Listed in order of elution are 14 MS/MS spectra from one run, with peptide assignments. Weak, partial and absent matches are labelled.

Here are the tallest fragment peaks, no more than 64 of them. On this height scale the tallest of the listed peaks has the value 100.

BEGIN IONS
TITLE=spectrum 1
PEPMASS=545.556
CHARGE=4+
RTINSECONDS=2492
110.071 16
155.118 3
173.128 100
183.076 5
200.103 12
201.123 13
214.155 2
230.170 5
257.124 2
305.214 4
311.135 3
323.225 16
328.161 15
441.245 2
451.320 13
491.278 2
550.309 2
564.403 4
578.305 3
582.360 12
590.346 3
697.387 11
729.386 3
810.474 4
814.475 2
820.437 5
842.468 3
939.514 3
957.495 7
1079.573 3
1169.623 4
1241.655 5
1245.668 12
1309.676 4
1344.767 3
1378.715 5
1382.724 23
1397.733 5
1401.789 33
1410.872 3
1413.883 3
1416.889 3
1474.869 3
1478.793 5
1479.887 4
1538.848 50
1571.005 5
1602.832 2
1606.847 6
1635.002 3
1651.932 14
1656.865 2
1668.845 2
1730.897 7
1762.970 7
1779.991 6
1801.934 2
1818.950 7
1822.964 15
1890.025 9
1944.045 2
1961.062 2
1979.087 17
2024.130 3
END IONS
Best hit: [TMTpro]-TVAQQIHGTEIDMK[TMTpro]
Confidence in the match: fairly confident
Close rivals: none found
Modifications: a TMTpro tag on the N-terminus and a TMTpro tag on K14
Calculated mass: 2178.1964 Da
Ion assignments:
y1 451.320
y2 582.360
y3 697.387
y4 810.474
y5 939.514
y7-H2O 1079.573
y10-H2O^2+ 729.386
y12-H2O 1656.865
b5-H2O 814.475
H immonium 110.071
intact tag 305.214

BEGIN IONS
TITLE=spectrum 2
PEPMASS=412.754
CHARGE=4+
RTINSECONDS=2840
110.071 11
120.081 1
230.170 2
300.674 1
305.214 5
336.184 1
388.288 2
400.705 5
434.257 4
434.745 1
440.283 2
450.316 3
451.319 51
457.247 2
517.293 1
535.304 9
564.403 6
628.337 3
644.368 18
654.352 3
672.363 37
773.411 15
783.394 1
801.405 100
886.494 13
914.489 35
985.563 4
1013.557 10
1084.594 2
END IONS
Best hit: [TMTpro]-ETHEIVALK[TMTpro]
Confidence in the match: tentative
Close rivals: [TMTpro]-ETHEIVAIK[TMTpro] - tentative
The I/L forms fit the peaks equally well.
Ion assignments, assuming the first:
y1 451.319
y2 564.403
b1 434.257
b2 535.304
b3 672.363
b4 801.405
b5 914.489
b6 1013.557
b7 1084.594
b2-H2O 517.293
b3-H2O 654.352
b4-H2O 783.394
a3 644.368
a4 773.411
a5 886.494
a6 985.563
H immonium 110.071
intact tag 305.214

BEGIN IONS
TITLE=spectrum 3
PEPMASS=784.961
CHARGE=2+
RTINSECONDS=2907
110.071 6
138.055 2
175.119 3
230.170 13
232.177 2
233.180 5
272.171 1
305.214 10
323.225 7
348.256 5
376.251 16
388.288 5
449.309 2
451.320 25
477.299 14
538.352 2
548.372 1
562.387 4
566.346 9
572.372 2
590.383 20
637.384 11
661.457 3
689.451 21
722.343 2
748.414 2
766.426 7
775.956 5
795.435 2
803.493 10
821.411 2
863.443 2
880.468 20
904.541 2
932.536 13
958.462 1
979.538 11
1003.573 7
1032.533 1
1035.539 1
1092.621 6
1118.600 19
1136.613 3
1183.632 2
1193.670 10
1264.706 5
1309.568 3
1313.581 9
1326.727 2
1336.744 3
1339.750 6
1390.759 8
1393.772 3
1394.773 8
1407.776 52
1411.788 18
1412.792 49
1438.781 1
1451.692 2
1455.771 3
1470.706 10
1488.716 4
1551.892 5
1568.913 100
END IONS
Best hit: [TMTpro]-ATLVNEADK[TMTpro]
Confidence in the match: confident
Close rivals: none found
Modifications: a TMTpro tag on the N-terminus and a TMTpro tag on K9
Calculated mass: 1567.9067 Da
Ion assignments:
y1 451.320
y2 566.346
y3 637.384
y4 766.426
y5 880.468
y6 979.538
y7 1092.621
y8 1193.670
b1 376.251
b2 477.299
b3 590.383
b4 689.451
b5 803.493
b6 932.536
b7 1003.573
b8 1118.600
y4-H2O 748.414
y5-NH3 863.443
b3-H2O 572.372
a1 348.256
a2 449.309
a3 562.387
a4 661.457
a6 904.541
prec-H2O^2+ 775.956
prec 1568.913
intact tag 305.214

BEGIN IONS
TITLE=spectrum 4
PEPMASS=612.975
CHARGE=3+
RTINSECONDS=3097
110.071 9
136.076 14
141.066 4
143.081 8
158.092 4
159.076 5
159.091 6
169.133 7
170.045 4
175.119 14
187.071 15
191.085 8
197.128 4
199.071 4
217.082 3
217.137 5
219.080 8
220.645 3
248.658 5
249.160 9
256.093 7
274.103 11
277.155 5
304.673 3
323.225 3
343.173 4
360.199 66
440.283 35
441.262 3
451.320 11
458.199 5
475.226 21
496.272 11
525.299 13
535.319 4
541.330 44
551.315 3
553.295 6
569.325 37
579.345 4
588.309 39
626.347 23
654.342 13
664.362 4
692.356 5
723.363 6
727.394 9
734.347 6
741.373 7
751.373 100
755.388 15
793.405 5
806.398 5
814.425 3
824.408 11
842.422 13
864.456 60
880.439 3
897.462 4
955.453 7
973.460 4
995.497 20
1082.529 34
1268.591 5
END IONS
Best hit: [TMTpro]-TYGESMLYLDGQR
Confidence in the match: confident
Close rivals: none found
Modifications: a TMTpro tag on the N-terminus
Calculated mass: 1835.9048 Da
Ion assignments:
y1 175.119
y3 360.199
y4 475.226
y5 588.309
y6 751.373
y7 864.456
y8 995.497
y9 1082.529
y11 1268.591
b2 569.325
b3 626.347
b4 755.388
b5 842.422
b6 973.460
y1-NH3 158.092
y3-NH3 343.173
y4-NH3 458.199
y6-NH3 734.347
b2-H2O 551.315
b5-H2O 824.408
b6-H2O 955.453
a2 541.330
a4 727.394
a5 814.425
int GE-CO 159.076
int GE 187.071
int SM-CO 191.085
int ES-H2O 199.071
int ES 217.082
int SM 219.080
int LY-CO 249.160
int GES-H2O 256.093
int GES 274.103
int LY 277.155
Y immonium 136.076

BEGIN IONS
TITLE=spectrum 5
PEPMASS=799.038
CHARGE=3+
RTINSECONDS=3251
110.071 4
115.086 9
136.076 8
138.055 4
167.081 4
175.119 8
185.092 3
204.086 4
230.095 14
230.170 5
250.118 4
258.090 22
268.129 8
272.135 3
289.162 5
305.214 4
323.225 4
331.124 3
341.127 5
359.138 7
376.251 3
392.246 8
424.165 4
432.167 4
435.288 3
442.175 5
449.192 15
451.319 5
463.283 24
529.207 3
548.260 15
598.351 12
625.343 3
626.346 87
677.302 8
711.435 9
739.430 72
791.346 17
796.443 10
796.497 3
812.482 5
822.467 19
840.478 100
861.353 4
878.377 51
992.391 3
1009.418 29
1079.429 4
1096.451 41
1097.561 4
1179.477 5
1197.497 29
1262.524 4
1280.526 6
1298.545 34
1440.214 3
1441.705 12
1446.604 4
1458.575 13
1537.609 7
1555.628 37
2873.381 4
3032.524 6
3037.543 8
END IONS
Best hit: [TMTpro]-SAYITPC[Carbamidomethyl]TTSMSNEVC[Carbamidomethyl]NR
Confidence in the match: confident
Close rivals: none found
Modifications: a TMTpro tag on the N-terminus, carbamidomethylation on C7 and carbamidomethylation on C16
Calculated mass: 2394.0939 Da
Ion assignments:
y1 175.119
y2 289.162
y3 449.192
y4 548.260
y5 677.302
y6 791.346
y7 878.377
y8 1009.418
y9 1096.451
y10 1197.497
y11 1298.545
y12 1458.575
y13 1555.628
b1 392.246
b2 463.283
b3 626.346
b4 739.430
b5 840.478
b7 1097.561
y2-NH3 272.135
y3-NH3 432.167
y7-NH3 861.353
y8-NH3 992.391
y9-NH3 1079.429
y10-H2O 1179.477
y11-H2O 1280.526
y13-H2O 1537.609
b5-H2O 822.467
a2 435.288
a3 598.351
a4 711.435
a5 812.482
int PC[Carbamidomethyl]-CO 230.095
int PC[Carbamidomethyl] 258.090
int SNE 331.124
int TPC[Carbamidomethyl]-H2O 341.127
int TPC[Carbamidomethyl] 359.138
Y immonium 136.076
intact tag 305.214

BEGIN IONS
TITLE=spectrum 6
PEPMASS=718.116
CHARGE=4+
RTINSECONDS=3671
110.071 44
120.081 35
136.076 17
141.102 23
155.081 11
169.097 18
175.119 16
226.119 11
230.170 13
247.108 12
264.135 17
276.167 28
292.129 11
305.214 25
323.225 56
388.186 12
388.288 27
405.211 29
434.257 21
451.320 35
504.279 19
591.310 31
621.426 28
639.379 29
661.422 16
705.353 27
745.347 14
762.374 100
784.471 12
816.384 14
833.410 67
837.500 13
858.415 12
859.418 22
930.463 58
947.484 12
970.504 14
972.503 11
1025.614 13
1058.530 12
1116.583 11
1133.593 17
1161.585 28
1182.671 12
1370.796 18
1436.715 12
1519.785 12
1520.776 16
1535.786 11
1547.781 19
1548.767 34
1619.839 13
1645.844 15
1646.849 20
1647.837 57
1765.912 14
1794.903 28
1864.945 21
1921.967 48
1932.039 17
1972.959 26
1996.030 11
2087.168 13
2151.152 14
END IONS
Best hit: [TMTpro]-QYLVFHDGDSVVFAGPAGNSVETR
Confidence in the match: fairly confident
Close rivals: none found
Modifications: a TMTpro tag on the N-terminus
Calculated mass: 2868.4367 Da
Ion assignments:
y1 175.119
y2 276.167
y3 405.211
y4 504.279
y5 591.310
y6 705.353
y7 762.374
y8 833.410
y9 930.463
y11 1058.530
b15^2+ 970.504
y3-NH3 388.186
y7-NH3 745.347
y8-NH3 816.384
b11-H2O 1547.781
b11-NH3 1548.767
b12-H2O 1646.849
b12-NH3 1647.837
b13-NH3 1794.903
b14-H2O 1864.945
b15-H2O 1921.967
int PA-CO 141.102
int GP 155.081
int PA 169.097
int AGP 226.119
H immonium 110.071
F immonium 120.081
Y immonium 136.076
intact tag 305.214

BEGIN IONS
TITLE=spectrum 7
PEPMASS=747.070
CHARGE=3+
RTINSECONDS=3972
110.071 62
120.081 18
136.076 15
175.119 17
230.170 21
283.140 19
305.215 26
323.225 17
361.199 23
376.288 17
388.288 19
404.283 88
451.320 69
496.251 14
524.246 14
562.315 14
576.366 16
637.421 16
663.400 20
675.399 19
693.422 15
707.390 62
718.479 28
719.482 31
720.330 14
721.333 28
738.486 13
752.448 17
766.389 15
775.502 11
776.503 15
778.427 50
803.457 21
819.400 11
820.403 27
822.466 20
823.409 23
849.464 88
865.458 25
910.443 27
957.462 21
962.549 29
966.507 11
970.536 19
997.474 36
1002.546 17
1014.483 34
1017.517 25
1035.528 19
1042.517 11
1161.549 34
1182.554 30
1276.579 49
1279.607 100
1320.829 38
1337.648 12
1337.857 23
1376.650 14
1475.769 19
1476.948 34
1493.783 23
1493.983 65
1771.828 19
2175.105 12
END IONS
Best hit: [TMTpro]-ASLSSDTSALSYDSVK[TMTpro]
Confidence in the match: fairly confident
Close rivals: none found
Modifications: a TMTpro tag on the N-terminus and a TMTpro tag on K16
Calculated mass: 2238.1877 Da
Ion assignments:
y1 451.320
y3 637.421
y4 752.448
y6 1002.546
b3 576.366
b4 663.400
b6 865.458
b7 966.507
y13-H2O^2+ 823.409
b8-H2O 1035.528
Y immonium 136.076
intact tag 305.215

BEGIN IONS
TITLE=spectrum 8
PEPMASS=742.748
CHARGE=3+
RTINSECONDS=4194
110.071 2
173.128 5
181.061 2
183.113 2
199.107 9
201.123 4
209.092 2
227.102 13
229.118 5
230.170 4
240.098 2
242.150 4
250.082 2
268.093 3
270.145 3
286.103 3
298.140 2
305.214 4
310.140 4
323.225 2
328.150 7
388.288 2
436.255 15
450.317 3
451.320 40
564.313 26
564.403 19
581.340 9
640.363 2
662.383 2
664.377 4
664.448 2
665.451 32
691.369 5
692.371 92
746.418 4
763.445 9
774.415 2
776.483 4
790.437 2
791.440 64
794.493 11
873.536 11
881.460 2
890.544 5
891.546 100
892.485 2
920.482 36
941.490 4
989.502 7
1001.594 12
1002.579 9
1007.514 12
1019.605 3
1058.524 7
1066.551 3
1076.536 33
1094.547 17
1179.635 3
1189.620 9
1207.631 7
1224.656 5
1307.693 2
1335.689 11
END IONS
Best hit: [TMTpro]-MQQVESSLQPETLK[TMTpro]
Confidence in the match: confident
Close rivals: none found
Modifications: a TMTpro tag on the N-terminus and a TMTpro tag on K14
Calculated mass: 2225.2223 Da
Ion assignments:
y1 451.320
y2 564.403
y3 665.451
y4 794.493
y5 891.546
y6 1019.605
b1 436.255
b2 564.313
b3 692.371
b4 791.440
b5 920.482
b6 1007.514
b7 1094.547
b8 1207.631
b9 1335.689
y4-H2O 776.483
y5-H2O 873.536
y6-H2O 1001.594
y6-NH3 1002.579
b4-NH3 774.415
b6-H2O 989.502
b7-H2O 1076.536
b8-H2O 1189.620
a3 664.377
a4 763.445
a5 892.485
a7 1066.551
a8 1179.635
a9 1307.693
int SL-CO 173.128
int SL-H2O 183.113
int PE-CO 199.107
int SL 201.123
int PE-H2O 209.092
int PE 227.102
int VE 229.118
int LQ 242.150
int PET-H2O 310.140
int PET 328.150
intact tag 305.214

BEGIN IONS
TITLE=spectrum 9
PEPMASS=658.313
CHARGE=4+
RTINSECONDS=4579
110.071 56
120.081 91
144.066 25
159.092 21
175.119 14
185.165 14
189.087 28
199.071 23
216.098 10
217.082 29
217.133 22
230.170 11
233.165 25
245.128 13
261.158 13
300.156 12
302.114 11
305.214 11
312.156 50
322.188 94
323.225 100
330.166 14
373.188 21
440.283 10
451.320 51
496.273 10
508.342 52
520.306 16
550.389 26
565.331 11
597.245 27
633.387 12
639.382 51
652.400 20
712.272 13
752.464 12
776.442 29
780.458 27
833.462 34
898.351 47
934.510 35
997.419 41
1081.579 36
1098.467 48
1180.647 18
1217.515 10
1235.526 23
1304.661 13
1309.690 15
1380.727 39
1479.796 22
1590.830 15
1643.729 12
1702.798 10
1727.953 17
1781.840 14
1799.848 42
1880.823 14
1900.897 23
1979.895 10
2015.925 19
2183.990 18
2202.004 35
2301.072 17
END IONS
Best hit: [TMTpro]-DTLVWDTPYHTVWDC[Carbamidomethyl]DFR
Confidence in the match: fairly confident
Close rivals: none found
Modifications: a TMTpro tag on the N-terminus and carbamidomethylation on C15
Calculated mass: 2629.2232 Da
Ion assignments:
y1 175.119
y2 322.188
y4 597.245
y5 712.272
y6 898.351
y7 997.419
y8 1098.467
y9 1235.526
y9-H2O 1217.515
H immonium 110.071
F immonium 120.081
W immonium 159.092
intact tag 305.214
Looks chimeric with: [TMTpro]-FLSQPFQVAEVFTGHMGK[TMTpro] (4+), giving y1 451.320, y2 508.342, y3 639.382, b3 652.400, y4 776.442, b4 780.458, y5 833.462, y6 934.510, y7 1081.579, y8 1180.647, y9 1309.690, y10 1380.727, y11 1479.796

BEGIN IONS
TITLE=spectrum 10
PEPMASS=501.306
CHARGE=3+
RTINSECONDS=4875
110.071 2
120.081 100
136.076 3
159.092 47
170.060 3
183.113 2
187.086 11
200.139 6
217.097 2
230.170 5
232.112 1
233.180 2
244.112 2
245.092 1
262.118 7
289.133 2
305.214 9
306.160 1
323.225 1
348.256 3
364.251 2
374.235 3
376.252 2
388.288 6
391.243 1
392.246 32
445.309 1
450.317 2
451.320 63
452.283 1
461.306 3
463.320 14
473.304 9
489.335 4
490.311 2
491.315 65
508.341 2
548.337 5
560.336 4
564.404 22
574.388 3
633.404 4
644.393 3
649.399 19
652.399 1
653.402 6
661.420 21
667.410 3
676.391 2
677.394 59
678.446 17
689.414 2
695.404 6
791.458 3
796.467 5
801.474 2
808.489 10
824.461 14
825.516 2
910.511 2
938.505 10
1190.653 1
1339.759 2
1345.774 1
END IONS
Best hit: [TMTpro]-SVWFNLK[TMTpro]
Confidence in the match: confident
Close rivals: none found
Modifications: a TMTpro tag on the N-terminus and a TMTpro tag on K7
Calculated mass: 1500.8950 Da
Ion assignments:
y1 451.320
y2 564.404
y3 678.446
y4 825.516
b1 392.246
b2 491.315
b3 677.394
b4 824.461
b5 938.505
y3-NH3 661.420
y4-NH3 808.489
b2-H2O 473.304
a1 364.251
a2 463.320
a3 649.399
a4 796.467
a5 910.511
int FN 262.118
F immonium 120.081
W immonium 159.092
intact tag 305.214

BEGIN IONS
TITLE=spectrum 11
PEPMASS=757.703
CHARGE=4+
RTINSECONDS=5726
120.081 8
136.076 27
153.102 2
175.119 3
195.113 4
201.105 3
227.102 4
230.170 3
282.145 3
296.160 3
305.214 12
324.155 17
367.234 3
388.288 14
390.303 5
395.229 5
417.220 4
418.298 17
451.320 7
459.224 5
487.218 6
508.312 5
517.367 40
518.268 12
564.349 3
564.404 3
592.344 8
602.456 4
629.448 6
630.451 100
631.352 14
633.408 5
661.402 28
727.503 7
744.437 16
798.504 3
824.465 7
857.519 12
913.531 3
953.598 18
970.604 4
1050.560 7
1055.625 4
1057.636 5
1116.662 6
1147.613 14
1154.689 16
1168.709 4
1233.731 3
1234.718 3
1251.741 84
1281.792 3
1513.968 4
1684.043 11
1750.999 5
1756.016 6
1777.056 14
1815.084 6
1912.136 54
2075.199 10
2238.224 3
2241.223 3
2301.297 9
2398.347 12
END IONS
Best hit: [TMTpro]-IVLPPEYPMK[TMTpro]PPSIILLTANGR
Confidence in the match: confident
Close rivals: none found
Modifications: a TMTpro tag on the N-terminus and a TMTpro tag on K10
Calculated mass: 3026.7852 Da
Ion assignments:
y1 175.119
y4 417.220
y5 518.268
y6 631.352
y7 744.437
y8 857.519
y9 970.604
y10 1057.636
y11 1154.689
y12 1251.741
y13 1684.043
y14 1815.084
y15 1912.136
y16 2075.199
y18 2301.297
y19 2398.347
b1 418.298
b2 517.367
b3 630.451
b4 727.503
b6 953.598
b7 1116.662
b10 1777.056
y12-H2O 1233.731
y12-NH3 1234.718
a1 390.303
a3 602.456
int PP 195.113
int PE 227.102
int PPS 282.145
int PPE 324.155
int PPSI 395.229
int PPEY 487.218
int PPSII 508.312
int MK[TMTpro] 564.349
int PMK[TMTpro] 661.402
int YPMK[TMTpro] 824.465
int PEYPMK[TMTpro] 1050.560
Y immonium 136.076
intact tag 305.214

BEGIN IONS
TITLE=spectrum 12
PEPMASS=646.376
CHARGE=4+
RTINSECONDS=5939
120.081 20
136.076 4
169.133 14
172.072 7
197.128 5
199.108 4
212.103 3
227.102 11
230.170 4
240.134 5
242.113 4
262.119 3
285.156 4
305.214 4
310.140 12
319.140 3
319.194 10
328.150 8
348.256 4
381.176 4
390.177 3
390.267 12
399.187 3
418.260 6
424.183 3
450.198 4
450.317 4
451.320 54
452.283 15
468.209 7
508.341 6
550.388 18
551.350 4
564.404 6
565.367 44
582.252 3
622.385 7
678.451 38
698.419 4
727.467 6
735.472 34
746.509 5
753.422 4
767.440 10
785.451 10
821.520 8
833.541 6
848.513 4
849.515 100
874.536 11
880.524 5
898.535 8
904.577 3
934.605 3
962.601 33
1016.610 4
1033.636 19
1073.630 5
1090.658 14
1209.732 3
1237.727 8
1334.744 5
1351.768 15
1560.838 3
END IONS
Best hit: [TMTpro]-FLLGNLAGFNPETASVPVK[TMTpro]
Confidence in the match: confident
Close rivals: none found
Modifications: a TMTpro tag on the N-terminus and a TMTpro tag on K19
Calculated mass: 2581.4765 Da
Ion assignments:
y1 451.320
y2 550.388
y4 746.509
y5 833.541
y6 904.577
b1 452.283
b2 565.367
b3 678.451
b4 735.472
b5 849.515
b6 962.601
b7 1033.636
b8 1090.658
b9 1237.727
b10 1351.768
b7-NH3 1016.610
b8-NH3 1073.630
b10-NH3 1334.744
b12-NH3 1560.838
a5 821.520
a6 934.605
a9 1209.732
int VP-CO 169.133
int GN 172.072
int VP 197.128
int PE-CO 199.108
int NP 212.103
int PE 227.102
int FN 262.119
int LGN 285.156
int PET-H2O 310.140
int GFN 319.140
int PET 328.150
int AGFN 390.177
int PETA 399.187
F immonium 120.081
intact tag 305.214

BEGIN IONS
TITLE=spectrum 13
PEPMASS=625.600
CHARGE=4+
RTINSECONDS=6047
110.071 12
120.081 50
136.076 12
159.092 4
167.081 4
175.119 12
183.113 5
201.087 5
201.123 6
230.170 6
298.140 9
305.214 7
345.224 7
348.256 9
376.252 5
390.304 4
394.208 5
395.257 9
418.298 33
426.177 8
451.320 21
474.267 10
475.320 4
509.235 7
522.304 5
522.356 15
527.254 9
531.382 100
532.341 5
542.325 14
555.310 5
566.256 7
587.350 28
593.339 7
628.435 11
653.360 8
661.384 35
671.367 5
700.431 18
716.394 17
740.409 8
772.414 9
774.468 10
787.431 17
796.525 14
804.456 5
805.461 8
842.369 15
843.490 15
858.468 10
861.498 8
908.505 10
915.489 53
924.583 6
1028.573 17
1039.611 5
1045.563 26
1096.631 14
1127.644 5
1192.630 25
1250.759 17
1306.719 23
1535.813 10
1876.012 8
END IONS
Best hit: [TMTpro]-LLPPAQDGFEVLGAAELEAVR
Confidence in the match: confident
Close rivals: none found
Modifications: a TMTpro tag on the N-terminus
Calculated mass: 2498.3705 Da
Ion assignments:
y1 175.119
y3 345.224
y4 474.267
y5 587.350
y6 716.394
y7 787.431
y8 858.468
y9 915.489
y10 1028.573
y11 1127.644
b1 418.298
b2 531.382
b3 628.435
b5 796.525
b6 924.583
b7 1039.611
b8 1096.631
a1 390.304
int AE 201.087
int PPAQ 394.208
int PPAQD 509.235
int PPAQDG 566.256
F immonium 120.081
intact tag 305.214

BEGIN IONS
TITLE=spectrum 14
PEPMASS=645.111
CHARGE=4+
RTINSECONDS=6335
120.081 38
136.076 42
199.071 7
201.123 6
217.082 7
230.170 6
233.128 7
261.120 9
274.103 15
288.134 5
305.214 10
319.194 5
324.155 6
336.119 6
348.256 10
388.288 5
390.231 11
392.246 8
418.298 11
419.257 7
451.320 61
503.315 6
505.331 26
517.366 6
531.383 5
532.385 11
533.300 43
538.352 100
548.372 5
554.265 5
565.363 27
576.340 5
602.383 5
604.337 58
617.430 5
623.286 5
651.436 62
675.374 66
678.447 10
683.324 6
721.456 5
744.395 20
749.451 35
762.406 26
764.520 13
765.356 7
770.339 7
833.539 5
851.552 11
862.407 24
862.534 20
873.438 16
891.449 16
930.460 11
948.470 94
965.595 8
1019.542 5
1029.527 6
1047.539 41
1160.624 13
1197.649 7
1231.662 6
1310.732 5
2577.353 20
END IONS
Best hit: [TMTpro]-NNAASEGVLASFFNSLLSK[TMTpro]
Confidence in the match: confident
Close rivals: none found
Modifications: a TMTpro tag on the N-terminus and a TMTpro tag on K19
Calculated mass: 2576.4095 Da
Ion assignments:
y1 451.320
y2 538.352
y3 651.436
y4 764.520
y5 851.552
y6 965.595
b1 419.257
b2 533.300
b3 604.337
b4 675.374
b5 762.406
b6 891.449
b7 948.470
b8 1047.539
b9 1160.624
b10 1231.662
y5-H2O 833.539
b5-H2O 744.395
b6-H2O 873.438
b7-H2O 930.460
b8-H2O 1029.527
a3 576.340
a8 1019.542
int SE-H2O 199.071
int SL 201.123
int SE 217.082
int SEG 274.103
F immonium 120.081
intact tag 305.214

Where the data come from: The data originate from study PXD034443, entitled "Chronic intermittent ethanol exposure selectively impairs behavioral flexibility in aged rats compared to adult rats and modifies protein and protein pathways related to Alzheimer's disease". The material is from Rattus norvegicus. Sample details: material: hippocampus; time: young adult (8 weeks old at start); tmt mix: ethanol gavage and water gavage rats; fraction: 24. Protease used: trypsin. The peptides were measured on Q Exactive HF.